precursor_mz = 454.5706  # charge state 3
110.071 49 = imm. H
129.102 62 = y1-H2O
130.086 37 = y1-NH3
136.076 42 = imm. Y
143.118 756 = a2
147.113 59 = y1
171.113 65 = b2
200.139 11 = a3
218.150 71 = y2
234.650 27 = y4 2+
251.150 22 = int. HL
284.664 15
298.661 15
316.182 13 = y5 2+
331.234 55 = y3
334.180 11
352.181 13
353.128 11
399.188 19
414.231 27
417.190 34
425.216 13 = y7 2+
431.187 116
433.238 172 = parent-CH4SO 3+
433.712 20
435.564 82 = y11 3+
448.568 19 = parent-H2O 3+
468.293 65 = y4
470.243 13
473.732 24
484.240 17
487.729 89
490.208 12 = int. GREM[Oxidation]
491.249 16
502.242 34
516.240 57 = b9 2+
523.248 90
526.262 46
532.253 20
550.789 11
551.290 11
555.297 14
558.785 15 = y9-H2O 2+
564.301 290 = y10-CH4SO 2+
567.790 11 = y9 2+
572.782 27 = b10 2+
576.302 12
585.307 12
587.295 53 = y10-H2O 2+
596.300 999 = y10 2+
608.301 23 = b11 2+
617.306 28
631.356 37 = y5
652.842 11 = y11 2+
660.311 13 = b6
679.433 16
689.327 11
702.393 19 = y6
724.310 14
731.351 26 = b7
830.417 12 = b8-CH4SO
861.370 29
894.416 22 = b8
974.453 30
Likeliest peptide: GIGREM[Oxidation]AYHLAK [secure, 99%]
PTMs: oxidation on M6; Formula: C59H96N18O17S; Precursor error: -1.6 ppm; Protein's organism: Homo sapiens

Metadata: Organism of origin: Homo sapiens. Conditions of this sample: clinical group: histologically normal; time: adult; material: liver; extract: SDS-PAGE gel protein fractionation; method: gel fractionation, LTQ Orbitrap Velos; fraction: 15. The protease used was trypsin. Fragmented using HCD.